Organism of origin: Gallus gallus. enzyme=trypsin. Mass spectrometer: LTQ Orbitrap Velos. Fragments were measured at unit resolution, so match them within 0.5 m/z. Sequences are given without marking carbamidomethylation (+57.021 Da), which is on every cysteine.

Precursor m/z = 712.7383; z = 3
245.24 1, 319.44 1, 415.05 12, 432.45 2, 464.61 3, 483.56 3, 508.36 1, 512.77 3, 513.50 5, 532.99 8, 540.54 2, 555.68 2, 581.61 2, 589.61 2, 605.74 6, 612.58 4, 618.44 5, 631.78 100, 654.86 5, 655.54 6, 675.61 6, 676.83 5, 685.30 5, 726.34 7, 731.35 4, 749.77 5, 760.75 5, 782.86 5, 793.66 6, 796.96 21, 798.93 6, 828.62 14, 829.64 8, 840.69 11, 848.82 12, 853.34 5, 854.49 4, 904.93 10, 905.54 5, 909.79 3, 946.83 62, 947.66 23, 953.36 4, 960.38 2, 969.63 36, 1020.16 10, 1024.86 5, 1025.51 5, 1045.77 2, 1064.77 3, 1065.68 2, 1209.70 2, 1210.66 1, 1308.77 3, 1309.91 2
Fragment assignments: 432.45 (y4), 618.44 (y5 +W), 731.35 (y6 +L), 828.62 (y7 +P), 798.93 (y14(2+)), 532.99 (y14(3+)), 848.82 (y15(2+) +V), 946.83 (y17(2+) +PV), 631.78 (y17(3+)), 245.24 (b2 +LM), 1209.70 (b11), 1308.77 (b12 +V), 654.86 (b12(2+)), 953.36 (b17(2+)), 415.05 (y7(2+) or y4-NH3), 829.64 (y7 iso1), 1210.66 (b11 iso1), 1309.91 (b12 iso1)
Candidate: LMPVVVLDRGEVPLWLSGR 99%
Modified residues: none
Share of listed intensity explained: 52%
Bonds covered: 9 of 18
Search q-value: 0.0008
Taxon: Gallus gallus
Order not shown by the fragments: L1-M2, P3-V4, V6-E11, L16-S17, G18-R19